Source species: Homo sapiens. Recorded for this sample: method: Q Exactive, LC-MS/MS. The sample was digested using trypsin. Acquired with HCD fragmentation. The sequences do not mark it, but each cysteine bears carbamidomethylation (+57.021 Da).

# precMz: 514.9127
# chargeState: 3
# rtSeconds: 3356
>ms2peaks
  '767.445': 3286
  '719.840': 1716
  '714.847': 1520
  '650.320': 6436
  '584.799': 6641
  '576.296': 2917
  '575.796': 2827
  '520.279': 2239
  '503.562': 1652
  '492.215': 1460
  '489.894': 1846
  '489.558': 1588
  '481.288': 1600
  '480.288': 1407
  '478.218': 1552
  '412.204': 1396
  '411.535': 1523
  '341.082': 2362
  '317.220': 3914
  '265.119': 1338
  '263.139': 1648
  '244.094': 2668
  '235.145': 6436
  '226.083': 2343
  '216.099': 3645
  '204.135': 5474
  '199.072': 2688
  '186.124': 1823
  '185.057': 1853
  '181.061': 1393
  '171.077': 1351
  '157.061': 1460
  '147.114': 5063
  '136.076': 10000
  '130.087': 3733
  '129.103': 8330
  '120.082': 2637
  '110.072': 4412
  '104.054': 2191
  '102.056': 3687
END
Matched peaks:
ion	m/z
y1-18	129.103
y9^2+	584.799
y10^2+	650.320
y2	204.135
y1	147.114
immonium H	110.072
y3	317.220
y1-17	130.087
immonium E	102.056
a2	216.099
y9-18^2+ 13C	576.296
y9-18^2+	575.796
b2	244.094
b2-18	226.083
y8^2+	520.279
immonium M	104.054
y2-18	186.124
y11^2+	714.847
Proposed peptides:
  NEMENERWHLGK: 99%
Mods: none
Elemental formula: C65H99N21O21S
Theoretical neutral mass: 1541.7045 Da
Precursor mass error: +7.6 ppm
Intensity explained: 57%
Bonds covered: 7 of 11
Protein: Cingulin-like protein 1 (CGNL1, Q0VF96)
Stretches of unproven order: N5-H9